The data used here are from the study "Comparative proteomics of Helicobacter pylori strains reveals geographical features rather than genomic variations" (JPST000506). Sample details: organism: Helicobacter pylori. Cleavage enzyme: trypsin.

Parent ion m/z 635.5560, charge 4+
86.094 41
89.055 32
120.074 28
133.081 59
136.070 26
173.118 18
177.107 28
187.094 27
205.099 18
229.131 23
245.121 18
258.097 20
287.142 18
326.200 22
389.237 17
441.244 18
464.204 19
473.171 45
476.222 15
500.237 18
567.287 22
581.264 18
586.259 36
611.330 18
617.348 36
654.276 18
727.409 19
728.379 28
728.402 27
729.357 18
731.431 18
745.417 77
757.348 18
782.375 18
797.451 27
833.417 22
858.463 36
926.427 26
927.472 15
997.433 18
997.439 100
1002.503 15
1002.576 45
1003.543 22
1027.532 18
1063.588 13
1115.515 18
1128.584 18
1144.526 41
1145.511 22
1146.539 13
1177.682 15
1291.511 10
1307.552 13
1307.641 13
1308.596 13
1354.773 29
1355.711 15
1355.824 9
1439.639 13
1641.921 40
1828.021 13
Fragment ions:
  389.237 y3
  617.348 y5
  745.417 y6
  858.463 y7
  1002.576 y9
  473.171 b3
  586.259 b4
  926.427 b7
  997.439 b8
  1144.526 b9
  1307.552 b10
  654.276 b10++
  727.409 y6-H2O
  728.379 y6-NH3
  86.094 imm L/I
  1145.511 b9 isotope
Possible identities:
  YDH[Carbamidomethyl]IPENAFYMVGSIQEVLEK (prob. 45%)
  [Carbamidomethyl]-YDHIPENAFYMVGSIQEVLEK (prob. 20%)
  YD[Carbamidomethyl]HIPENAFYMVGSIQEVLEK (prob. 10%)
  anything else (prob. 25%)